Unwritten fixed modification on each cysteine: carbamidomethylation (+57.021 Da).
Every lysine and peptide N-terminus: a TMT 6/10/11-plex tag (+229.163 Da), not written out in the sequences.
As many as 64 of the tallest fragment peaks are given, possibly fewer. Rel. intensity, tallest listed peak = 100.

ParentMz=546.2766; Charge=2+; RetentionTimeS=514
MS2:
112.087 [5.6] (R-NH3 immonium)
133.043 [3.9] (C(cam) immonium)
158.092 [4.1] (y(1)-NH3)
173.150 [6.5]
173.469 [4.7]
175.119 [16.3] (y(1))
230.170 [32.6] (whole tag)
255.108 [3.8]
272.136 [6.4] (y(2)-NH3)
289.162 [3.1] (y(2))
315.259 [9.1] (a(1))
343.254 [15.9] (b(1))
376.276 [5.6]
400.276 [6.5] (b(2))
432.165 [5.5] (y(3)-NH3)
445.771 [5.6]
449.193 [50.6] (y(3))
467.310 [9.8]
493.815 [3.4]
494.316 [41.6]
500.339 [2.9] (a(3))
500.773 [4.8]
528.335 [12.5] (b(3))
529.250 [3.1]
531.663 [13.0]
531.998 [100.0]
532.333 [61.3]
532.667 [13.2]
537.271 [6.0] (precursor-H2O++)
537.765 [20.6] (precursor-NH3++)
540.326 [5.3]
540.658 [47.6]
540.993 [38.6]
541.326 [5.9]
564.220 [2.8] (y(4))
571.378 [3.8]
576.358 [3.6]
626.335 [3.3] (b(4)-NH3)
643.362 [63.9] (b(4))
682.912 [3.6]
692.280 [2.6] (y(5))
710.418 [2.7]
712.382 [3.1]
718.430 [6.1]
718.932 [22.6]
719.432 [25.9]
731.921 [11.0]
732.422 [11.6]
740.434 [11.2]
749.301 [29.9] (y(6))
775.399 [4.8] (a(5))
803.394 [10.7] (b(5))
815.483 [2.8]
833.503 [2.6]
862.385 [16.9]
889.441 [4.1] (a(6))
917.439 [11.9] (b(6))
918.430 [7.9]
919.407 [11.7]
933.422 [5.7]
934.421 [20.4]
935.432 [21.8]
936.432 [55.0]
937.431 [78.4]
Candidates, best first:
  LGQDCNR (0.99)
PTMs: only the fixed ones; Formula: C40[13C]4H75N14[15N]O15S; Matched intensity: 32%; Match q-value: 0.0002; Taxon: Chaetomium thermophilum

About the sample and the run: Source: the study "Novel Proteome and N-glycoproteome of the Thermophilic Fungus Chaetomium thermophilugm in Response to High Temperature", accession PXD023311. The sample originates from Thermochaetoides thermophila. Conditions of this sample: strain: CGMCC 3.17990; material: mycelium; medium: CCM medium; time: 3 days growth; temperature: 30, 50 and 55 °C mixed in one TMT set; fraction: 15. Peptides were generated by digestion with trypsin. Acquired on Q Exactive Plus with HCD.